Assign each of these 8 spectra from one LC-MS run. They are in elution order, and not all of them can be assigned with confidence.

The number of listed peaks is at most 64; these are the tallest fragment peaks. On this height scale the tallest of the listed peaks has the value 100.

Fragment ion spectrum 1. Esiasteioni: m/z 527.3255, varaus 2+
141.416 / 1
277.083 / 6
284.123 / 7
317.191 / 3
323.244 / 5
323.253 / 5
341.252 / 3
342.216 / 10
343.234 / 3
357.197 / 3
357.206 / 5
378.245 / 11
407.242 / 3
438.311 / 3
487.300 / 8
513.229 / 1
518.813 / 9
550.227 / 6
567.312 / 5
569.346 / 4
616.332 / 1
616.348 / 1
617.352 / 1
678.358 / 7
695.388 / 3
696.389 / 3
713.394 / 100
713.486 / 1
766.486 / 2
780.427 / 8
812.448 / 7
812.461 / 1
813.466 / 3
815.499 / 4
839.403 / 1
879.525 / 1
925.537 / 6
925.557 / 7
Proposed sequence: KLVPEGIAAR (firm)
What each peak is: int. PEG = 284.123 | y(3) = 317.191 | b(3)-H2O = 323.244 | b(3) = 341.252 | y(7) 2+ = 357.197 | b(4) = 438.311 | y(5) = 487.300 | p-NH3 2+ = 518.813 | y(6) = 616.348 | y(7)-H2O = 695.388 | y(7) = 713.394 | y(8) = 812.461 | b(9) = 879.525 | y(9) = 925.537

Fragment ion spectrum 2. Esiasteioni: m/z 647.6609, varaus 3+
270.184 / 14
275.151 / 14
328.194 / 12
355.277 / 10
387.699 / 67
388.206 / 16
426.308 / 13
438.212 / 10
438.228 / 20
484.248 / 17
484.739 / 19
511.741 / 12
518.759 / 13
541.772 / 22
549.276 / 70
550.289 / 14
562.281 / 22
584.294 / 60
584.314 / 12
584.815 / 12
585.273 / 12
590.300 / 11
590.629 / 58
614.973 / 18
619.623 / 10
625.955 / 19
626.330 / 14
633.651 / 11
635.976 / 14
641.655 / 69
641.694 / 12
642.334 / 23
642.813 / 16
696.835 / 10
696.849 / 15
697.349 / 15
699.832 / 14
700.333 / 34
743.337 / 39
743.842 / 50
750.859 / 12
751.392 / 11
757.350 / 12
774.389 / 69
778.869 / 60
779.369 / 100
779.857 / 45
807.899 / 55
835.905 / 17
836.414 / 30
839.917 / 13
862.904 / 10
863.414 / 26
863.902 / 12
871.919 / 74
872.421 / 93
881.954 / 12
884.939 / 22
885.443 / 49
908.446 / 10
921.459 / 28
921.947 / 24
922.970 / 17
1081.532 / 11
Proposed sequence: VVEIQHNVM(ox)TPQPYNR (good)
What each peak is: y(6) 2+ = 387.699 | y(7) 2+ = 438.228 | y(8) 2+ = 511.741 | y(4) = 549.276 | b(10) 2+ = 584.294 | p-CH4SO 3+ = 626.330 | p-H2O 3+ = 641.655 | b(12) 2+ = 696.849 | b(12) 2+ iso1 = 697.349 | y(12) 2+ = 750.859 | y(6)-NH3 = 757.350 | y(6) = 774.389 | y(14)-CH4SO 2+ = 839.917 | y(14)-H2O 2+ = 862.904 | y(14)-NH3 2+ = 863.414 | y(14) 2+ = 871.919 | y(14) 2+ iso1 = 872.421 | y(15) 2+ = 921.459

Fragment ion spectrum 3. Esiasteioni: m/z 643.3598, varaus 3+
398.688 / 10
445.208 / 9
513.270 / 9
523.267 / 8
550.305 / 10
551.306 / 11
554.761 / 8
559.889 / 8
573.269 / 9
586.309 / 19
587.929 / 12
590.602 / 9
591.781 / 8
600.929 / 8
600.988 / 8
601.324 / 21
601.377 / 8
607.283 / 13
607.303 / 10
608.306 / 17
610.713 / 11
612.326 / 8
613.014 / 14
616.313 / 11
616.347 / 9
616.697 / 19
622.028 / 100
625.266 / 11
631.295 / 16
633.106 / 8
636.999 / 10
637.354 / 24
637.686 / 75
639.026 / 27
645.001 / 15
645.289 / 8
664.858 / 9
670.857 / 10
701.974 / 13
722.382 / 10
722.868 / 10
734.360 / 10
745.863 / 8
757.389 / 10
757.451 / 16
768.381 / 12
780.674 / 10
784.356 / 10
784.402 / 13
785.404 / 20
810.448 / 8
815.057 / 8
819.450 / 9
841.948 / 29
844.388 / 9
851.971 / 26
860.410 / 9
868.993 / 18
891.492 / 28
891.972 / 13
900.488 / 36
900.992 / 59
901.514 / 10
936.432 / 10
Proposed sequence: KPGM(ox)TREELIGVNAGIVK (good)
What each peak is: b(10) 2+ = 586.309 | y(6) = 601.377 | p-CH4SO 3+ = 622.028 | p-H2O 3+ = 637.354 | p-NH3 3+ = 637.686 | y(8) = 757.451 | b(15) 2+ = 785.404 | b(16) 2+ = 841.948 | y(16) 2+ = 851.971 | b(17) 2+ = 891.492 | y(17)-NH3 2+ = 891.972 | y(17) 2+ = 900.488 | y(17) 2+ iso1 = 900.992

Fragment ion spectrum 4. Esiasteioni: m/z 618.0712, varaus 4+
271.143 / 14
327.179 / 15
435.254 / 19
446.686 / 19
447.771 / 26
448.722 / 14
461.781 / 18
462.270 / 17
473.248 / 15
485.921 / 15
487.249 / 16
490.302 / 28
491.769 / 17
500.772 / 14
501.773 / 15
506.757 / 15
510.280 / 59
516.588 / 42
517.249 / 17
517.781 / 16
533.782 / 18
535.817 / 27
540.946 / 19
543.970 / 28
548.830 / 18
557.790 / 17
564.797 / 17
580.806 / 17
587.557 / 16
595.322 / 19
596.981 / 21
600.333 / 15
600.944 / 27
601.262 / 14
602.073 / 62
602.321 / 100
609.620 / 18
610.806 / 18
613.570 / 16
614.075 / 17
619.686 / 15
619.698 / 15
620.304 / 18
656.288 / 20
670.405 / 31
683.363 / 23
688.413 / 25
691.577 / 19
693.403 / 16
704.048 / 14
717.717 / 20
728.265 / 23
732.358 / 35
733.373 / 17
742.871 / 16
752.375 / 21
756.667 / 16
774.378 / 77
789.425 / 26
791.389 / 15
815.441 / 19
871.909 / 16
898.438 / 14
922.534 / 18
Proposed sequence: RVVVFSPHPDDDVISM(ox)GGTLRR (tentative)
What each peak is: y(14) 3+ = 516.588 | p-CH4SO 4+ = 602.073 | p-CH4SO 4+ iso1 = 602.321 | p-H2O 4+ = 613.570 | b(6)-H2O = 670.405 | b(6) = 688.413 | y(14) 2+ = 774.378 | b(8) = 922.534

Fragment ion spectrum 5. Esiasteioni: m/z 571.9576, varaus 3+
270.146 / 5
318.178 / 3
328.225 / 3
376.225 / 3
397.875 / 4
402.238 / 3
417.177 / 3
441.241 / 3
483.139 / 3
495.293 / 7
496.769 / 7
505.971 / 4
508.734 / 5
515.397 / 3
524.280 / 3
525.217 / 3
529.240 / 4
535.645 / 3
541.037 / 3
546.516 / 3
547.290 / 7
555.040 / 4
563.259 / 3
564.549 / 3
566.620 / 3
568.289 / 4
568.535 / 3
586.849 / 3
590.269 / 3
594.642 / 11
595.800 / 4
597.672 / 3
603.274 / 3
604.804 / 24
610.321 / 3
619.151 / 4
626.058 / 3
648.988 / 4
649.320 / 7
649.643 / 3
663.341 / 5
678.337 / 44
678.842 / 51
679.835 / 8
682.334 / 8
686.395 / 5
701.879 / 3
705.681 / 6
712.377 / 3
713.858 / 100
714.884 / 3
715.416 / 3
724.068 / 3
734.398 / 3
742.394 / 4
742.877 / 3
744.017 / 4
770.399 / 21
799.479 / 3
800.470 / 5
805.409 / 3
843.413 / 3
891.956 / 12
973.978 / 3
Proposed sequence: SSLAFDTLYAEGQRR (good)
What each peak is: b(3)-H2O = 270.146 | y(8) 2+ = 496.769 | y(9) 2+ = 547.290 | y(10)-H2O 2+ = 595.800 | b(6)-H2O = 603.274 | y(10) 2+ = 604.804 | y(11) 2+ = 678.337 | y(11) 2+ iso1 = 678.842 | y(12) 2+ = 713.858 | y(13) 2+ = 770.399 | y(14)-NH3 2+ = 805.409

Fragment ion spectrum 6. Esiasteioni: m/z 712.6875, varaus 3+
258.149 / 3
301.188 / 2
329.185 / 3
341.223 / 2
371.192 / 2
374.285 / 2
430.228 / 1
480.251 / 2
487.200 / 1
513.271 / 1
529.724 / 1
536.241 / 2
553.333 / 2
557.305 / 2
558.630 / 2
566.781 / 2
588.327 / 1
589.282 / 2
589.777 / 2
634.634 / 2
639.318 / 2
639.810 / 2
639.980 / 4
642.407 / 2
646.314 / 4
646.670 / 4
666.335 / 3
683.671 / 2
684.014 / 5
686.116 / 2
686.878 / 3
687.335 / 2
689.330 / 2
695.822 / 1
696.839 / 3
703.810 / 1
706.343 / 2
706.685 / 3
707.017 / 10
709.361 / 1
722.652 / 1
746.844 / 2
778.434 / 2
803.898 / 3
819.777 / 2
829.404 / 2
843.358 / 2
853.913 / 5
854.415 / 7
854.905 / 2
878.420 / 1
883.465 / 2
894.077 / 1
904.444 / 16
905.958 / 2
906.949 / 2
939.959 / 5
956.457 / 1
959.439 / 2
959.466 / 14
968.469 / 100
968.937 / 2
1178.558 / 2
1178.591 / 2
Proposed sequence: SIGATTLDEYQKYFEKDK (good)
What each peak is: b(3) = 258.149 | a(4) = 301.188 | b(4) = 329.185 | b(5) = 430.228 | b(6)-H2O = 513.271 | y(5) = 666.335 | y(17) 3+ = 683.671 | y(10) 2+ = 689.330 | p-H2O 3+ = 706.685 | p-NH3 3+ = 707.017 | y(11) 2+ = 746.844 | y(6) = 829.404 | y(13) 2+ = 853.913 | y(13) 2+ iso1 = 854.415 | y(14) 2+ = 904.444 | y(15) 2+ = 939.959 | y(16)-H2O 2+ = 959.466 | y(16) 2+ = 968.469

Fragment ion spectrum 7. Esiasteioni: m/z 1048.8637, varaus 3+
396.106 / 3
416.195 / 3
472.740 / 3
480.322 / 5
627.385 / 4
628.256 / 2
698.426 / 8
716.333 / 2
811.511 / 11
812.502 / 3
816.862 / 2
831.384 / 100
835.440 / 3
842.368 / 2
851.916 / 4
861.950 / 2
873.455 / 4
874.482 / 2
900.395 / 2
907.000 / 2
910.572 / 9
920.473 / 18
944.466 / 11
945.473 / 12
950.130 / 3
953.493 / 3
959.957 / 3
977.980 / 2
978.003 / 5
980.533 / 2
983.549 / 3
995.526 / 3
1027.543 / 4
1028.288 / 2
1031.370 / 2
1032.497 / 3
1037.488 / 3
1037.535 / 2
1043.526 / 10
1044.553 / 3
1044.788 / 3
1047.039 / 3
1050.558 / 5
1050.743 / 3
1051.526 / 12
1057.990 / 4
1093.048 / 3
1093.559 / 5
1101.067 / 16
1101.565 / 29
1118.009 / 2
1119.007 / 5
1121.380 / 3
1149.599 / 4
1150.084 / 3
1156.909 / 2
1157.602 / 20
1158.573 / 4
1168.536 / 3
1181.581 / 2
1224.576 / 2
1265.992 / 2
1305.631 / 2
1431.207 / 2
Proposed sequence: LGIPVFAIVDTNSDPSNVDFVIPANDDATK (good)
What each peak is: y(8) 2+ = 416.195 | y(9) 2+ = 472.740 | b(5) = 480.322 | b(6) = 627.385 | b(7) = 698.426 | y(7)-H2O = 716.333 | b(8) = 811.511 | y(8) = 831.384 | y(16) 2+ = 851.916 | b(9) = 910.572 | y(9) = 944.466 | y(9) iso1 = 945.473 | y(10) = 1043.526 | y(21) 2+ = 1118.009 | y(12) = 1305.631 | y(27) 2+ = 1431.207

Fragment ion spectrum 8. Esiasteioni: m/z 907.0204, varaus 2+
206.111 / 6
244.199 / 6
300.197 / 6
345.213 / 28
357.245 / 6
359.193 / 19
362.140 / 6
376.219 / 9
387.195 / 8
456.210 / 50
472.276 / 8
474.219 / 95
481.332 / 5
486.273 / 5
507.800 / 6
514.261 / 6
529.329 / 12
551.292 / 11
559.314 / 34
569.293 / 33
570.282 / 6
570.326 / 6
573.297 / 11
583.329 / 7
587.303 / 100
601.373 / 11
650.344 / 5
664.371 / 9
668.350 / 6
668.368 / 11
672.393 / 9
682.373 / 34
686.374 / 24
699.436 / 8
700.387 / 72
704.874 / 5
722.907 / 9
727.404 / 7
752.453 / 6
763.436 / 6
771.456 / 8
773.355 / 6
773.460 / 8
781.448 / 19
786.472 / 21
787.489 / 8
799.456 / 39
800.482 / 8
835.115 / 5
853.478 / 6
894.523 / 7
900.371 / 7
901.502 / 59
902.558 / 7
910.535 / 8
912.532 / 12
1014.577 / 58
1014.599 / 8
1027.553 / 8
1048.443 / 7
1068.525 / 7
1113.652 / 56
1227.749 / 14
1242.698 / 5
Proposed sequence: SSAIDIIVIDSVAALTPK (firm)
What each peak is: y(3) = 345.213 | b(4) = 359.193 | b(5)-H2O = 456.210 | b(5) = 474.219 | y(10) 2+ = 507.800 | y(5) = 529.329 | b(6)-H2O = 569.293 | b(6) = 587.303 | a(7) = 672.393 | b(7)-H2O = 682.373 | y(7) = 699.436 | b(7) = 700.387 | a(8) = 771.456 | b(8)-H2O = 781.448 | y(8) = 786.472 | b(8) = 799.456 | b(9)-H2O = 894.523 | y(9) = 901.502 | b(9) = 912.532 | y(10) = 1014.577 | b(10) = 1027.553 | y(11) = 1113.652

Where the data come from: Enzyme: trypsin. Acquisition instrument: timsTOF Pro.